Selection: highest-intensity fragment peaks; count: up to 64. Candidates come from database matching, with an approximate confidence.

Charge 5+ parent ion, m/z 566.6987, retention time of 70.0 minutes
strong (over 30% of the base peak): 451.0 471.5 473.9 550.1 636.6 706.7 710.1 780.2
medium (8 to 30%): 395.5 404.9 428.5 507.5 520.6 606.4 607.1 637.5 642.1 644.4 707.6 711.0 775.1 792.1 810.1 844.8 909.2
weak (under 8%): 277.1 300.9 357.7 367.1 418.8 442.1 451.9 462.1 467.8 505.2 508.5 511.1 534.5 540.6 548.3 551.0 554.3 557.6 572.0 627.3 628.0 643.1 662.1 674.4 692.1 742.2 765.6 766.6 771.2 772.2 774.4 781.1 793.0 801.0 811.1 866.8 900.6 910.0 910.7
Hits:
1. GKGILQHHQVIAEFEEIPEENRQK - strong
Calculated monoisotopic mass: 2828.4569 Da
Bond coverage: 9 of 23
Order not shown by the fragments: G1-V10, P18-E19, E20-K24
Matched peaks: b13^2 = 706.7; y7^2 = 451.0; y10^2 = 636.6; y11^2 = 710.1; b13^3 = 471.5; b10^2 = 550.1; b14^2 = 780.2; y13^2 = 810.1; b12^2 = 642.1; b14^3 = 520.6; b16^2 = 909.2; b11^2 or b16^3 = 606.4; y8^2 = 507.5; b12^3 = 428.5; b15^2 = 844.8; y12^2 = 774.4; y5 = 674.4

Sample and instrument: This sample is of Lathyrus oleraceus origin. Proteolytic enzyme: trypsin. Data were collected with CID fragmentation on LTQ Orbitrap. Fragment tolerance: 0.5 m/z.